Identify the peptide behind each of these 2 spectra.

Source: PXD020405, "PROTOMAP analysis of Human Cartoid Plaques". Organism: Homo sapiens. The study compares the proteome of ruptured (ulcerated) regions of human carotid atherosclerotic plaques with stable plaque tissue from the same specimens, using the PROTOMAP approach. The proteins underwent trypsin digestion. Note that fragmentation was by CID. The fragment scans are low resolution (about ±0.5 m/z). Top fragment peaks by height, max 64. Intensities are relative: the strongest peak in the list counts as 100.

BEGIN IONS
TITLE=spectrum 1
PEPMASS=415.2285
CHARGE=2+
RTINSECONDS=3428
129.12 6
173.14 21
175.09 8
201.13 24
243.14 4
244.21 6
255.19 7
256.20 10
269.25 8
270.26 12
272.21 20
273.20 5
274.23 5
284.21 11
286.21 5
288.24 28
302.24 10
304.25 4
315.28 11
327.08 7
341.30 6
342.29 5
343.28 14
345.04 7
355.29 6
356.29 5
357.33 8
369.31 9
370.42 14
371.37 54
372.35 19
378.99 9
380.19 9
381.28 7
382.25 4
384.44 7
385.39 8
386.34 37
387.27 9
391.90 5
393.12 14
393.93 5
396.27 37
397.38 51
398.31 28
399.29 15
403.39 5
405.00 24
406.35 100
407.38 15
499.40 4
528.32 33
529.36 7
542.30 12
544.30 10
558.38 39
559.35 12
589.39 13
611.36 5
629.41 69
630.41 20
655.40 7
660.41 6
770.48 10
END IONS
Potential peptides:
* VTAASGAPR (90%)
Precursor mass error: -3.5 ppm | Explained intensity: 35% | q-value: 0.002 | From protein: Erythropoietin receptor (EPOR, P19235) | Protein positions: 124-132 | Measured neutral mass: 828.442 Da
Peak identities: 173.14 -> a_2 | 175.09 -> y_1 | 201.13 -> b_2 | 272.21 -> y_2 or b_3 | 315.28 -> y_7²⁺ or a_4 | 343.28 -> y_3 or b_4 | 406.35 -> parent-H2O²⁺ | 558.38 -> y_6 | 559.35 -> y_6 13C | 611.36 -> y_7-H2O | 629.41 -> y_7 | 630.41 -> y_7 13C | 655.40 -> b_8

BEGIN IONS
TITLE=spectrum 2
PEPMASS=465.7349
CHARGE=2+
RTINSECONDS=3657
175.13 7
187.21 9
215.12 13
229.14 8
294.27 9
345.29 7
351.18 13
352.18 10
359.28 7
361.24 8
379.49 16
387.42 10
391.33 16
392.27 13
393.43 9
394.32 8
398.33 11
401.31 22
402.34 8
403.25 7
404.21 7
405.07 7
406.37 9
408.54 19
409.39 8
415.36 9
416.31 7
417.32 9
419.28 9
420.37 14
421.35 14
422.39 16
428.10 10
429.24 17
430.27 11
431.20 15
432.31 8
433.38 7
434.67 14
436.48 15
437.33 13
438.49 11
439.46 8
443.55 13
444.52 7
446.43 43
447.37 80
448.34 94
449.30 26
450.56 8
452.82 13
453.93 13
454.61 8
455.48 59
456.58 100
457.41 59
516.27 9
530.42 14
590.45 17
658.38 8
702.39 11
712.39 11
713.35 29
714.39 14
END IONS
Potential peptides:
* KSGGAEEPR (95%)
Precursor mass error: -1.5 ppm | Explained intensity: 14% | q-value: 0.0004 | Measured neutral mass: 929.455 Da
Peak identities: 175.13 -> y_1 | 401.31 -> y_3 or b_5 | 456.58 -> parent-H2O²⁺ | 530.42 -> y_4 or b_6 | 658.38 -> y_6